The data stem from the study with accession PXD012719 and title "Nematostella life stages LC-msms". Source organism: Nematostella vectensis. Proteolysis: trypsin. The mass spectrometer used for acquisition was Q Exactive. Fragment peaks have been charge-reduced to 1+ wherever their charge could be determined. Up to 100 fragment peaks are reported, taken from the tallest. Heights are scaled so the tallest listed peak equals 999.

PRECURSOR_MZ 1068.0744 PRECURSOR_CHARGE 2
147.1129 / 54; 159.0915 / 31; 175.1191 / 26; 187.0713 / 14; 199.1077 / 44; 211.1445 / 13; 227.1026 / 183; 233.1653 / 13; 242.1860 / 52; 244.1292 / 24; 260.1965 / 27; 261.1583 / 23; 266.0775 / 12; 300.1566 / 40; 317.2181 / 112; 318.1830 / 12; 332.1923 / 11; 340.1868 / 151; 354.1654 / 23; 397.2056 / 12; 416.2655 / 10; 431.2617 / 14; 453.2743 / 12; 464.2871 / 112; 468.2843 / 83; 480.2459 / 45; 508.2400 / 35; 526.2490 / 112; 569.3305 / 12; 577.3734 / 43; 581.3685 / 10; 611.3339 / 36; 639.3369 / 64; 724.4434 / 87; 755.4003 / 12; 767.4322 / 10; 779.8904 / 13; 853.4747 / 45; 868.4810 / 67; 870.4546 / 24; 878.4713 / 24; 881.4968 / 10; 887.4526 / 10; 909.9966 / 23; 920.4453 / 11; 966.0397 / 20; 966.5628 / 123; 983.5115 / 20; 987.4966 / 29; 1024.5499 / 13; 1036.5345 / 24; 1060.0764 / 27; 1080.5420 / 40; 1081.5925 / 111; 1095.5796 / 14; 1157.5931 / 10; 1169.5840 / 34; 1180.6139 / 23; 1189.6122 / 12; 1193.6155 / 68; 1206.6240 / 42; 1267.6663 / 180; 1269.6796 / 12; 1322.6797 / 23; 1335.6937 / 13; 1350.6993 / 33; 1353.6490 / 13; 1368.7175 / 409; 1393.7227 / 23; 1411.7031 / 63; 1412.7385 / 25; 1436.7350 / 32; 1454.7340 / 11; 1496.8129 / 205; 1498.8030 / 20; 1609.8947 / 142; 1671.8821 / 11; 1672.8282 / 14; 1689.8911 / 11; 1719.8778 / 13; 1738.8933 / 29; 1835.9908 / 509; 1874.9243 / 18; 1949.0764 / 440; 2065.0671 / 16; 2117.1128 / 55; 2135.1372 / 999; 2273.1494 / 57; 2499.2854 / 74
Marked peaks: [(147.1129, "y1 +K"), (260.1965, "y2 +I"), (317.2181, "y3 +G"), (464.2871, "y4 +F"), (577.3734, "y5 +L"), (724.4434, "y6 +F"), (853.4747, "y7 +E"), (966.5628, "y8 +L"), (1081.5925, "y9 +D"), (1267.6663, "y10 +W"), (1368.7175, "y11 +T"), (1496.8129, "y12 +K"), (1609.8947, "y13 +L"), (1835.9908, "y15 +PE"), (1949.0764, "y16 +L"), (187.0713, "b2 +AD"), (300.1566, "b3 +L"), (397.2056, "b4 +P"), (526.2490, "b5 +E"), (639.3369, "b6 +L"), (767.4322, "b7 +K"), (868.4810, "b8 +T"), (1169.5840, "b10 +WD"), (1411.7031, "b12 +LE"), (779.8904, "b13 2+ +F"), (1671.8821, "b14 +L"), (242.1860, "y2-H2O"), (1350.6993, "y11-H2O"), (909.9966, "y15-NH3 2+"), (966.0397, "y16-H2O 2+"), (508.2400, "b5-H2O"), (1036.5345, "b9-H2O"), (2135.1372, "prec"), (199.1077, "internal PE-CO"), (211.1445, "internal LP"), (227.1026, "internal PE"), (233.1653, "internal FL-CO"), (261.1583, "internal FL"), (318.1830, "internal LFG"), (340.1868, "internal LPE"), (431.2617, "internal LFGI"), (468.2843, "internal PELK"), (569.3305, "internal PELKT"), (159.0915, "imm(W)")]
Sequence: ADLPELKTWDLEFLFGIK (confident)
PTMs: none
Theoretical neutral mass: 2134.1350 Da
Intensity explained: 82%
Bonds covered: 16 of 17
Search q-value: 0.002
Order not fixed by the main ion series: A1-D2